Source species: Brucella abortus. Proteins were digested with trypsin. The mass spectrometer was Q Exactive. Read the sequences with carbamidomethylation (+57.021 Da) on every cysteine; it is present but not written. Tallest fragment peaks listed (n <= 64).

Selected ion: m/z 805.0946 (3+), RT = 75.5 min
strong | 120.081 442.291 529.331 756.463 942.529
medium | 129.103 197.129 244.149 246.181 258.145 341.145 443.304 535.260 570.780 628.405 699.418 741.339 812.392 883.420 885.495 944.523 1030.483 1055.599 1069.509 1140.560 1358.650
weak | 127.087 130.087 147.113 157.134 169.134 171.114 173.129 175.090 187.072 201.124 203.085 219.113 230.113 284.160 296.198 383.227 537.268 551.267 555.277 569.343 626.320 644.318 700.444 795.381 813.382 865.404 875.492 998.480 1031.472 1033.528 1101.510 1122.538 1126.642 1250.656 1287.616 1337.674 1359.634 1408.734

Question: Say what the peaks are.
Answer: 120.081 = immonium F, 129.103 = y1-H2O, 130.087 = y1-NH3, 147.113 = y1, 169.134 = int(PV-CO), 171.114 = int(GI), 173.129 = y3++, 187.072 = int(AD), 197.129 = int(PV), 219.113 = int(AF), 230.113 = int(QT), 246.181 = y2, 258.145 = b3, 284.160 = int(VSP), 296.198 = int(PVV), 341.145 = int(PDQ), 383.227 = int(VSPV), 529.331 = y5, 555.277 = int(PDQTI), 628.405 = y6, 756.463 = y8, 795.381 = b8-NH3, 885.495 = y9, 942.529 = y10, 998.480 = b10, 1055.599 = y11, 1069.509 = b11, 1122.538 = b12-H2O, 1126.642 = y12, 1140.560 = b12, 1287.616 = b13, 1358.650 = b14

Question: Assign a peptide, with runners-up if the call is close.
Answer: SGIPDQTIADAAFALGEGAVSPVVK (secure, 99%)

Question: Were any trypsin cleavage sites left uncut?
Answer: There are none.